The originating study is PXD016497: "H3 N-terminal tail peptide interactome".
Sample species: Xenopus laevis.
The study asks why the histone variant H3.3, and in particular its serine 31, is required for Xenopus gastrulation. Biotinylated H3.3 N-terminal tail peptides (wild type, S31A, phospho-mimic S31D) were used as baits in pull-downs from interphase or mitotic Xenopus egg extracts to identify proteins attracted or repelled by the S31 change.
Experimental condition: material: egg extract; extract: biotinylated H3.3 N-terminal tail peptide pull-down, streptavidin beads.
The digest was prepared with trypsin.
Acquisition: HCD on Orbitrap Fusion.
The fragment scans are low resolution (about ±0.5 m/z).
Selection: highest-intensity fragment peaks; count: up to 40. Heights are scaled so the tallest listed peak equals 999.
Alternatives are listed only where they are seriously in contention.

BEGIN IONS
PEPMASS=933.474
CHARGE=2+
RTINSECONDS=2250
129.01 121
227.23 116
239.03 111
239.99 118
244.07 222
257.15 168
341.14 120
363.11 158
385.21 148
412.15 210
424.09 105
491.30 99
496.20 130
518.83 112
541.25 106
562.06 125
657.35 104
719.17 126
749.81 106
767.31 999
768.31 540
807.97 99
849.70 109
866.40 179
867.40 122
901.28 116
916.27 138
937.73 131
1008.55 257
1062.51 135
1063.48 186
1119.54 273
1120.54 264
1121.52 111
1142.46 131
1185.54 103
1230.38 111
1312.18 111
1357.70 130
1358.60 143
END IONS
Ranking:
#1 SFQQQQGPVVPEEPAPK (prob. 99%)
Monoisotopic mass: 1864.9319 Da; Bonds covered: 10 of 16; Observed mass: 1864.933 Da; Order taken from the database: S1-Q3, P11-E12, P14-A15, P16-K17
Annotated peaks:
244.07,y2
412.15,y4
541.25,y5
767.31,y7
866.40,y8
1062.51,y10
1119.54,y11
363.11,b3
491.30,b4
901.28,b8
129.01,y1-H2O
1357.70,y13-H2O
1358.60,y13-NH3
768.31,y7 iso1
867.40,y8 iso1